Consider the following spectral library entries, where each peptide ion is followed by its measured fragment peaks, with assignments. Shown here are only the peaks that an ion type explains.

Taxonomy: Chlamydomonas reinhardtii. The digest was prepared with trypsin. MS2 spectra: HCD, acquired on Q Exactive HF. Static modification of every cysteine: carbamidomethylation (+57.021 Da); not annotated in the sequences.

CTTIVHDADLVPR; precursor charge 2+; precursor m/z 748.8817
110.071(487) Imm-H
175.119(672) y(1)+
262.084(386) b(2)+
272.171(743) y(2)+
345.122(995) b(3)-H2O+
363.133(401) b(3)+
461.744(287) y(8)++
484.326(711) y(4)+
599.352(366) y(5)+
670.393(728) y(6)+
785.414(468) y(7)+
922.461(999) y(8)+
1021.530(953) y(9)+
Match probability: 99%

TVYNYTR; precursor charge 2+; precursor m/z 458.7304
136.076(250) Imm-Y
158.092(56) y(1)-NH3+
173.129(999) a(2)+
175.119(236) y(1)+
201.124(136) b(2)+
259.140(32) y(2)-NH3+
276.167(35) y(2)+
278.113(76) int. YN
422.204(32) y(3)-NH3+
439.230(51) y(3)+
536.247(46) y(4)-NH3+
553.273(139) y(4)+
716.334(483) y(5)+
Match probability: 99%

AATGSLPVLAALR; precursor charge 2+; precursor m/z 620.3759
115.087(116) a(2)+
143.081(127) b(2)+
175.119(181) y(1)+
226.119(60) b(3)-H2O+
228.098(99) int. TGS-H2O
246.108(101) int. TGS
283.140(62) b(4)-H2O+
370.175(94) b(5)-H2O+
370.245(83) y(7)++
430.278(65) y(4)+
483.257(96) b(6)-H2O+
543.360(65) y(5)+
739.482(999) y(7)+
939.600(90) y(9)+
996.617(166) y(10)+
1097.656(69) y(11)+
Match probability: 99%

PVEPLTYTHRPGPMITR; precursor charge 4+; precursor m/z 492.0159
104.053(95) Imm-M
110.072(172) Imm-H
112.088(96) Imm-R-NH3
136.076(999) Imm-Y
169.134(675) a(2)+
175.119(423) y(1)+
197.128(506) b(2)+
326.172(369) b(3)+
355.530(120) y(9)+++
423.222(277) b(4)+
450.244(266) b(12)+++
464.262(139) y(8)++
477.242(398) y(12)+++
524.281(111) y(9)-NH3++
532.793(407) y(9)++
583.316(713) y(10)++
619.343(125) b(6)-H2O+
655.839(104) y(11)-H2O++
664.850(364) y(11)++
715.371(424) y(12)++
771.417(318) y(7)+
820.435(141) y(14)++
820.933(193) y(14)++ 13C
Match probability: 99%

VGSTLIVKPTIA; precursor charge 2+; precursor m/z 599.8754
129.102(842) a(2)+
157.097(500) b(2)+
185.128(179) y(2)-H2O+
203.139(228) y(2)+
226.118(149) b(3)-H2O+
284.160(189) int. STL-H2O
294.181(181) int. PTI-H2O
302.171(91) int. STL
312.191(210) int. PTI
326.243(145) int. LIV
327.165(180) b(4)-H2O+
328.225(87) int. TLI
359.192(202) int. GSTL
401.239(999) y(4)+
430.266(108) a(5)+
458.258(201) b(5)+
529.334(458) y(5)+
553.333(87) b(6)-H2O+
628.402(399) y(6)+
741.487(336) y(7)+
Match probability: 99%